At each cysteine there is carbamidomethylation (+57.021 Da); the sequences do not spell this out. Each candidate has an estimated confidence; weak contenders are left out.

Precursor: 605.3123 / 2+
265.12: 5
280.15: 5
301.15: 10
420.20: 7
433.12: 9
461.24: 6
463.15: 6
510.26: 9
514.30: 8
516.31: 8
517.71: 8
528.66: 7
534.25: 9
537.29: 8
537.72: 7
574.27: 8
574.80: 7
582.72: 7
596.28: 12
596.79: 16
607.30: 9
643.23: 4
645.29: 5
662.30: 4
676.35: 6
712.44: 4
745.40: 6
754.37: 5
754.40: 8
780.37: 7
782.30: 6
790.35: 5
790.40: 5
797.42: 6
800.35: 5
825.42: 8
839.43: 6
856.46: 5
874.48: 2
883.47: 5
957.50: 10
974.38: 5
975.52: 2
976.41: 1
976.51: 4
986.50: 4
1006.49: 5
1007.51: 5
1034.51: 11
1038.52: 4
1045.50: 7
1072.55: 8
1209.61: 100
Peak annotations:
301.15  y3-H2O
420.20  y4
534.25  y5
596.79  parent-NH3^2
645.29  y6-NH3
662.30  y6
856.46  y8-H2O
874.48  y8
957.50  y9-H2O
975.52  y9
1006.49  b9
1045.50  b10-H2O
1072.55  y10
First choice: HPTVLQNTDGK
Certainty: high
PTMs: none
Elemental formula: C51H84N16O18
Error: -4.0 ppm
Bond coverage: 7 of 10
Taxon: Mus musculus

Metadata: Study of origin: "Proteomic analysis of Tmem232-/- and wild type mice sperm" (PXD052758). The sample was sourced from Mus musculus. Experimental condition: material: sperm from caudal epididymis; time: 8 weeks old; multiplexed genotypes: Tmem232 knockout and wild type. Digestion: trypsin. Analysis was carried out on timsTOF Pro. Fragments with a clear isotope pattern were recalculated as singly charged ions.